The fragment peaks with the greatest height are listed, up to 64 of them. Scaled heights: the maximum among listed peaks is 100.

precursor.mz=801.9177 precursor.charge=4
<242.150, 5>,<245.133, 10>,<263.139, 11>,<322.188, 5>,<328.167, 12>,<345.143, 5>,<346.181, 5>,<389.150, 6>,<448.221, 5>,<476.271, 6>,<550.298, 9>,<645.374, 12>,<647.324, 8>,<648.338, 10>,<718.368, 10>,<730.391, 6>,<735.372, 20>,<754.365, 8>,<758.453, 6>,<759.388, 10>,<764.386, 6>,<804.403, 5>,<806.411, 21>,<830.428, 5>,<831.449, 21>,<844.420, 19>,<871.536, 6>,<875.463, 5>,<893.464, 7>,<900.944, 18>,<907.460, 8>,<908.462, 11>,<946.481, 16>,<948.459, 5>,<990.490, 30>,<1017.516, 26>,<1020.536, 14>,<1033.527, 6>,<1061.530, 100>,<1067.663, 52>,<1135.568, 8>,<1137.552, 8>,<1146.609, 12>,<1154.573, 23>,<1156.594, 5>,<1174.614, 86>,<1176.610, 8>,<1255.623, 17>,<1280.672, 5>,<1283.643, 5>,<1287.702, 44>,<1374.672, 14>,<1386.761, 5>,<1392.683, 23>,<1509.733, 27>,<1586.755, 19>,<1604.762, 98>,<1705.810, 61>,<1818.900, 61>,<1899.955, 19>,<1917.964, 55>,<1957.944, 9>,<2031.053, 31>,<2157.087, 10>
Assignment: ALLDHPDLDALLVLTPDHTHADLAC[+57.0215]QALR [near certain]
Modifications: carbamidomethylation on C25
Chemical formula: C140H226N40O44S
Calculated mass: 3203.6397 Da
Error: +0.6 ppm
Share of listed intensity explained: 69%
Cleavages seen: 18 of 28
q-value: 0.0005
Protein: Oxidoreductase YteT (yteT, A0ABY3YW95)
Taxon: Streptomyces rimosus
Labelled peaks: 1061.53 = b10 | 1604.76 = y14 | 1174.61 = b11 | 1818.90 = y16 | 1705.81 = y15 | 1917.96 = y17 | 1287.70 = b12 | 2031.05 = y18 | 990.49 = b9 | 1017.52 = y9 | 1154.57 = y10 | 1392.68 = y12 | 831.45 = y7 | 1586.76 = y14-H2O | 1899.96 = y17-H2O | 900.94 = y16-H2O++ | 1255.62 = y11 | 946.48 = y8 | 1374.67 = y12-H2O | 718.37 = y6 | 550.30 = b5 | 1137.55 = y10-NH3 | 647.32 = y5 | 754.37 = y13++ | 1033.53 = a10 | 1156.59 = b11-H2O | 875.46 = b8 | 1386.76 = b13

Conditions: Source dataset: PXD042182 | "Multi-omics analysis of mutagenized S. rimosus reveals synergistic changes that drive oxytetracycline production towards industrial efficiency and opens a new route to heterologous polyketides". This sample is of Streptomyces rimosus subsp. rimosus origin. Recorded for this sample: material: cells. Proteins were subjected to digestion with trypsin. Instrument used: Q Exactive HF. The software merged each recognised isotope cluster into one peak at charge 1.